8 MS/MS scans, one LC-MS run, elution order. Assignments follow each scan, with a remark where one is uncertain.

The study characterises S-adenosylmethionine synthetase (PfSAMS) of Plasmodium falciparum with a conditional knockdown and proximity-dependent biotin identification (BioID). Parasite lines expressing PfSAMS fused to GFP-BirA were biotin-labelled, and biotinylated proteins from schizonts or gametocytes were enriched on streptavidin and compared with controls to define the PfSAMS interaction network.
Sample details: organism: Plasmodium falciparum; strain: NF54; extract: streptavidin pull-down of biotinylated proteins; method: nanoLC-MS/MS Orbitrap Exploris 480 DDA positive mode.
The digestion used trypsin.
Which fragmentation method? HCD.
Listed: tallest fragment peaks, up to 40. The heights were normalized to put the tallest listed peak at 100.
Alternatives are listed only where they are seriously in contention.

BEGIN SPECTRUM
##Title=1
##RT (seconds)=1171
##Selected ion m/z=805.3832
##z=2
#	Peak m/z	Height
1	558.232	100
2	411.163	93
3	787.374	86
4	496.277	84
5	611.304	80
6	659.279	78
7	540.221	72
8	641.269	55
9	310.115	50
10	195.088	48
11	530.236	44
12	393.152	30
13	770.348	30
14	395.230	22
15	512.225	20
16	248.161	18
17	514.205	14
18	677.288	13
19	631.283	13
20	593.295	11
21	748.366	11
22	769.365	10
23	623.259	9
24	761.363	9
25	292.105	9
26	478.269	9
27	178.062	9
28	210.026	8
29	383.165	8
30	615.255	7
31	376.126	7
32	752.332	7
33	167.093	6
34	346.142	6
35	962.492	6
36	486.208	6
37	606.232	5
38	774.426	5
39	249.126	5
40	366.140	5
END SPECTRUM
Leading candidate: TC(+57.02)EEKTSPGLC(+57.02)LSK
Reliability: 60%
Competing matches: none of these, 40%
Observed mass: 1608.752 Da
Matched peaks:
623.259: b11-H2O++
774.426: y7+
962.492: y9+

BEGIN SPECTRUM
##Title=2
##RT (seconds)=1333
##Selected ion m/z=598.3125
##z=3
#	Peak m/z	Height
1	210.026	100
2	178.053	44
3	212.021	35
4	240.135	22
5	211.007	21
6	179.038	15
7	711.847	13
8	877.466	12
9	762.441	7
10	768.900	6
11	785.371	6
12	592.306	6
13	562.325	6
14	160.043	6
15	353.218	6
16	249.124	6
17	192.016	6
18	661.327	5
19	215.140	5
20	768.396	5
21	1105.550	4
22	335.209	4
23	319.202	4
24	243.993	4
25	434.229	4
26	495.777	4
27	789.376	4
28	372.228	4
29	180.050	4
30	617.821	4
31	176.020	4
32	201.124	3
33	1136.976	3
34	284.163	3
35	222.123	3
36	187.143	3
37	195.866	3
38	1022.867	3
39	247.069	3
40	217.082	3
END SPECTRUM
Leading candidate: EKLTSEDLDSIKDATK
Reliability: 99%
Formula: C75H129N19O31
Precursor error: +3.1 ppm
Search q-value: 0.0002
Observed mass: 1791.916 Da
Matched peaks:
240.135: b2-H2O+
319.202: y3+
353.218: b3-H2O+
434.229: y4+
495.777: y9++
562.325: y5+
592.306: precursor-H2O+++
617.821: y11++
661.327: y12++
711.847: y13++
762.441: y7+
768.396: y14++
768.900: y14++ isotope
785.371: b7-H2O+
877.466: y8+

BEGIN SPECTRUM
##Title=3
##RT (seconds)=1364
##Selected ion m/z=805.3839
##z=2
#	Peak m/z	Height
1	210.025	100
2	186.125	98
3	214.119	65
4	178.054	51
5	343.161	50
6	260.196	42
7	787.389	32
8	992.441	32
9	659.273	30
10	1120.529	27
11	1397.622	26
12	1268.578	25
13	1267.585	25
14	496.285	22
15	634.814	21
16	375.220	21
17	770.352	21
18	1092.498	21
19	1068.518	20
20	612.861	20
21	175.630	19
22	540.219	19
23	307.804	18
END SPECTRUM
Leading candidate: NVEFKC(+57.02)ENVDDLK
Reliability: 99%
Formula: C68H108N18O25S
Precursor error: +4.9 ppm
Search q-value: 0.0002
Observed mass: 1608.753 Da
Matched peaks:
186.125: a2+
214.119: b2+
260.196: y2+
343.161: b3+
375.220: y3+
992.441: y8+
1120.529: b9+
1267.585: y10+
1268.578: y10+ isotope

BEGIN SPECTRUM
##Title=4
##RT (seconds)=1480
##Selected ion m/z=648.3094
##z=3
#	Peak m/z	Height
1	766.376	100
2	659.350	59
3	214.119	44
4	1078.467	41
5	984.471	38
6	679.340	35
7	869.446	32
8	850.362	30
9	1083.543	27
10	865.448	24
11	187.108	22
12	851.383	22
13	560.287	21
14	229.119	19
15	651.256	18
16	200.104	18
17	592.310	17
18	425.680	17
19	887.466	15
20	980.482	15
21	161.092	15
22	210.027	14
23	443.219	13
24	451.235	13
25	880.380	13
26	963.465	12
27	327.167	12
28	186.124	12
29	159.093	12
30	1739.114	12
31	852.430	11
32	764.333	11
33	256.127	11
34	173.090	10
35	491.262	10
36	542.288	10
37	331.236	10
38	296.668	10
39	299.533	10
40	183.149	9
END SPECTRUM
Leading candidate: AQKDEYDLDVSSTC(+57.02)LAK
Reliability: 99%
Formula: C81H131N21O32S
Precursor error: +3.8 ppm
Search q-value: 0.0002
Observed mass: 1941.906 Da
Matched peaks:
200.104: b2+
331.236: y3+
425.680: b7++
443.219: b4+
491.262: y4+
592.310: y5+
679.340: y6+
766.376: y7+
850.362: b7+
865.448: y8+
980.482: y9+
1078.467: b9+

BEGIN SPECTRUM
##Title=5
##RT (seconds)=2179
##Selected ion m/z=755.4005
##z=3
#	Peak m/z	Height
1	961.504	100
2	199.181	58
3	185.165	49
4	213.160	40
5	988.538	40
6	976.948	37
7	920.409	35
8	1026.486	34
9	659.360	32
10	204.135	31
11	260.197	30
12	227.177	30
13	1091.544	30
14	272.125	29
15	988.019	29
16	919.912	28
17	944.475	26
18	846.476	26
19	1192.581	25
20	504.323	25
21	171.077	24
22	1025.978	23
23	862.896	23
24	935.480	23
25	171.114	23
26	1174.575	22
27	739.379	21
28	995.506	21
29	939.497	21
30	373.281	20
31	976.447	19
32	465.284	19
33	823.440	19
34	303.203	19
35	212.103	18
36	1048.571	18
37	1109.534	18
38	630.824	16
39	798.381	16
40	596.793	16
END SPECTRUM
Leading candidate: STTPPLYKDNVLDQFELVGK
Reliability: 90%
Formula: C103H162N24O33
Precursor error: +2.7 ppm
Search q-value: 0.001
Observed mass: 2263.180 Da
Matched peaks:
171.077: b2-H2O+
204.135: y2+
272.125: b3-H2O+
303.203: y3+
935.480: y8+
939.497: y16++
988.019: y17++
1048.571: y9+

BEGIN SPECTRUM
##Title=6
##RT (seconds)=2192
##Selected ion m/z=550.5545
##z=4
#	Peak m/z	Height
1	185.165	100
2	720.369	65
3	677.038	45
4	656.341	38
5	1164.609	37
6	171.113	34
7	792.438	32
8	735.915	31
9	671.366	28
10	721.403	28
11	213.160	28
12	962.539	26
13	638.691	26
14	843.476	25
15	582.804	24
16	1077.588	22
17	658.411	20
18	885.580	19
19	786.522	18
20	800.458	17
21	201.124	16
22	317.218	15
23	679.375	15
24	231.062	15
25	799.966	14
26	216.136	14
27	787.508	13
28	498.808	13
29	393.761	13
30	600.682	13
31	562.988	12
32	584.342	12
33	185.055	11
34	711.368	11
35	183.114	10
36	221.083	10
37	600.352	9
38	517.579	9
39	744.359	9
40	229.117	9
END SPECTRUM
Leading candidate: GLDDLSKLNDDQVKDILGLK
Reliability: 99%
Formula: C95H163N25O34
Precursor error: +4.3 ppm
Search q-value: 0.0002
Observed mass: 2198.189 Da
Matched peaks:
171.113: b2+
317.218: y3+
393.761: y7++
498.808: y9-NH3++
600.352: y16+++
600.682: y16+++ isotope
638.691: y17+++
658.411: y6+
677.038: y18+++
679.375: y12++
711.368: b7-H2O+
735.915: y13++
786.522: y7+
799.966: y14++
843.476: y15++
885.580: y8+

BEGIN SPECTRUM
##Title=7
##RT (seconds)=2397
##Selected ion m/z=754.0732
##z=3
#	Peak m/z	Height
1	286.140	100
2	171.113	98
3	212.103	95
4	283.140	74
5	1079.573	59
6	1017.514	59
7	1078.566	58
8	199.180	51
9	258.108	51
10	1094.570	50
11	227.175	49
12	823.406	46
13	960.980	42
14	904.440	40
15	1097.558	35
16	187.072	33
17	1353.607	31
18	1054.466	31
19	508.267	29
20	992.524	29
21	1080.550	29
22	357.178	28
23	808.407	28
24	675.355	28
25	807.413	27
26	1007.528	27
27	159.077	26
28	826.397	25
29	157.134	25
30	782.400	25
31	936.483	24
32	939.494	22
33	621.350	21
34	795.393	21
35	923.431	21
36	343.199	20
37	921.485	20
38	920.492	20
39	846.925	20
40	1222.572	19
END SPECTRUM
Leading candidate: IIILDEVDSMTTAAQQSLRR
Reliability: 90%
Formula: C95H166N28O33S
Precursor error: +3.8 ppm
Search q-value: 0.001
Observed mass: 2259.198 Da
Matched peaks:
199.180: a2+
227.175: b2+
675.355: y12++
782.400: y14++
846.925: y15++
904.440: y16++
960.980: y17++
1017.514: y18++
Probably co-isolated: VADALTNAVAHVDDM(+15.99)PNALSALSDLHAHK/4 at m/z 753.88, with b2+ 171.113, b3+ 286.140, b4+ 357.178, y7+ 807.413, y8+ 920.492, y10+ 1078.566

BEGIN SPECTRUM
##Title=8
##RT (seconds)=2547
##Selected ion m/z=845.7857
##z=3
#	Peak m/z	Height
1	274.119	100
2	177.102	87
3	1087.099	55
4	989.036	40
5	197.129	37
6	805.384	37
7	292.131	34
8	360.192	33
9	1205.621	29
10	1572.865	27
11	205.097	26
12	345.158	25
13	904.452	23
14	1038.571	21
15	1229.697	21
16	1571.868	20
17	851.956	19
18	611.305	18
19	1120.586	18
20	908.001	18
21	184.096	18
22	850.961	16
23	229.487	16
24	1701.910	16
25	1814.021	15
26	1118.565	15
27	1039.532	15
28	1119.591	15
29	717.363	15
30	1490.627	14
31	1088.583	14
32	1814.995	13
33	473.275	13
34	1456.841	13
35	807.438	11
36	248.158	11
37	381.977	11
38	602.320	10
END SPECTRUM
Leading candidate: GFSAPVYIEDNLTDEERILLLK
Reliability: 90%
Formula: C115H183N27O37
Precursor error: +3.3 ppm
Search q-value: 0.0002
Observed mass: 2534.335 Da
Matched peaks:
177.102: a2+
197.129: internal PV
205.097: b2+
274.119: b3-H2O+
292.131: b3+
345.158: b4-H2O+
360.192: internal PVY
473.275: internal PVYI
602.320: internal PVYIE
850.961: y14++
989.036: y16++
1038.571: y17++
1087.099: y18++
1456.841: y12+
1571.868: y13+
1572.865: y13+ isotope
1814.021: y15+